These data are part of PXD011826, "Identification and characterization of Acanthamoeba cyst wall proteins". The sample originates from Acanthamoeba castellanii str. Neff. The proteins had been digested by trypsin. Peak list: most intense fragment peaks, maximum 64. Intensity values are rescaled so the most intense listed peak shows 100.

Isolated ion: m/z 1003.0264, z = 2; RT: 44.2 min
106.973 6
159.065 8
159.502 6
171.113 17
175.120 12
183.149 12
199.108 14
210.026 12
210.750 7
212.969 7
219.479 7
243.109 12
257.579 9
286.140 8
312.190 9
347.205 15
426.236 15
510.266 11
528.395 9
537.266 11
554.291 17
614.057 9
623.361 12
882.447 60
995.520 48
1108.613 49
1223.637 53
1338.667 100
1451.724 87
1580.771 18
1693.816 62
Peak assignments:
175.12 → y1+
347.21 → y3+
510.27 → y4+
623.36 → y5+
882.45 → y7+
995.52 → y8+
1108.61 → y9+
1223.64 → y10+
1338.67 → y11+
199.11 → b2+
312.19 → b3+
426.24 → b4+
554.29 → b5+
537.27 → b5-NH3+
171.11 → a2+
243.11 → NQ internal
Assignment: TPINQLDDLIMQLYATR
Est. probability: 0.99
Other possibilities: none in contention
Modifications: none
Error: +1.6 ppm
Explained intensity: 63%
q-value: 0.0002